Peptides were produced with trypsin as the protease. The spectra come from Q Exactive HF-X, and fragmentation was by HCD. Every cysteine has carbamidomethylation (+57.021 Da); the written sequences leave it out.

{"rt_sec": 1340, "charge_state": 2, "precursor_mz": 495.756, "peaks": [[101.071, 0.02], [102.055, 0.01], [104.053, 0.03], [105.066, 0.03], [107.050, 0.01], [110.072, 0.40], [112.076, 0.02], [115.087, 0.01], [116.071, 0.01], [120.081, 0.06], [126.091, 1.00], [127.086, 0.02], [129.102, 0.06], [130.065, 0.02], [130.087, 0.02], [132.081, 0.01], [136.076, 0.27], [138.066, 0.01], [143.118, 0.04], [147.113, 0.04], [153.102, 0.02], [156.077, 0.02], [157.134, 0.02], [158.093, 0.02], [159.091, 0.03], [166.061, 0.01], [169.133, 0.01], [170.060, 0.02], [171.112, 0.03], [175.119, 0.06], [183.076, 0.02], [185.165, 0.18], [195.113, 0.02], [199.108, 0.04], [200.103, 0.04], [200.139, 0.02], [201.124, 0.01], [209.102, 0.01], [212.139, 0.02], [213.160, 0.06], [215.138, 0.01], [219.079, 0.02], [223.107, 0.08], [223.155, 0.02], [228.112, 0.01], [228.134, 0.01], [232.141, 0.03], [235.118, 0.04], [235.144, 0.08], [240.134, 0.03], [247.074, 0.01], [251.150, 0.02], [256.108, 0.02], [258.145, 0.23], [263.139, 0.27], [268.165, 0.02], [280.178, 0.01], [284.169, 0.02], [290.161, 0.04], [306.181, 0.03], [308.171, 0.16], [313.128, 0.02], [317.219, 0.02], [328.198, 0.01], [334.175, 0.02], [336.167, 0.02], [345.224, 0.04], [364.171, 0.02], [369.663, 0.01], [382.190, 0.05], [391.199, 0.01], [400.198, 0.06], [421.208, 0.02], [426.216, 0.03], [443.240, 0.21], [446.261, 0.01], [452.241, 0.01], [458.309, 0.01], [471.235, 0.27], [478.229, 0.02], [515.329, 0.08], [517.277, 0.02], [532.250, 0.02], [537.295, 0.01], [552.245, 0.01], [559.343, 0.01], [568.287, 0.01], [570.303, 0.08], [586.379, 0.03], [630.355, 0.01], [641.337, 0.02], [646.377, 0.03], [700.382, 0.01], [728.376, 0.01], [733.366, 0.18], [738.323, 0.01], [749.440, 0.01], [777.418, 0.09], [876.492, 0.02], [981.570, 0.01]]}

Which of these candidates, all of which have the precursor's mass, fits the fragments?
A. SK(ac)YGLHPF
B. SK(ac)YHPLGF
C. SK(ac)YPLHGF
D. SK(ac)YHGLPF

The answer is A.

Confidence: secure, 99%
Labelled peaks: 110.072 Imm-H, 120.081 Imm-F, 126.091 Imm-K(ac)-NH3, 136.076 Imm-Y, 143.118 Imm-K(ac), 240.134 b2-H2O, 258.145 b2, 263.139 y2, 308.171 internal GLH, 334.175 internal YGL, 382.190 y3-H2O, 391.199 internal K(ac)YG, 400.198 y3, 421.208 b3, 452.241 y7(2+), 471.235 internal YGLH, 478.229 b4, 570.303 y5, 700.382 a6, 728.376 b6, 733.366 y6